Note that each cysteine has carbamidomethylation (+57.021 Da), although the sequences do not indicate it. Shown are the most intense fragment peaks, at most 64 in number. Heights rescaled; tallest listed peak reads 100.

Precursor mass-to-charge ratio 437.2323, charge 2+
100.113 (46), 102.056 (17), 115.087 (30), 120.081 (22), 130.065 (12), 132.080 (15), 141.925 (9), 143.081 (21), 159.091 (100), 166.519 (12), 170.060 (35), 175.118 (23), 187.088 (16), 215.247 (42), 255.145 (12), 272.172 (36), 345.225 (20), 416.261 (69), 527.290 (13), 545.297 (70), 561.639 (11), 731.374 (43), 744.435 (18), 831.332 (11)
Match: AAWEALGR
Posterior probability: 99%
Lower-ranked matches: none in contention
Modified residues: none; Formula: C39H60N12O11; Precursor mass error: -0.5 ppm; Share of listed intensity explained: 55%; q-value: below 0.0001; Protein: Haloalkane dehalogenase 1 (dhmA1, P9WMS3); Position in protein: 230-237; Organism: Mycobacterium tuberculosis; Precursor neutral mass: 872.450 Da
Interpreted peaks: 175.118 [y1], 345.225 [y3], 416.261 [y4], 545.297 [y5], 731.374 [y6], 143.081 [b2], 527.290 [y5-H2O], 115.087 [a2], 159.091 [imm(W)]

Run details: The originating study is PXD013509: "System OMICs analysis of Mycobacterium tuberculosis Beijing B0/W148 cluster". The material is from Mycobacterium tuberculosis. Experimental condition: material: cells; medium: Middlebrook 7H9 with OADC; extract: whole-cell lysate, in-gel trypsin digest. Digestion was done with trypsin. MS instrument: Q Exactive.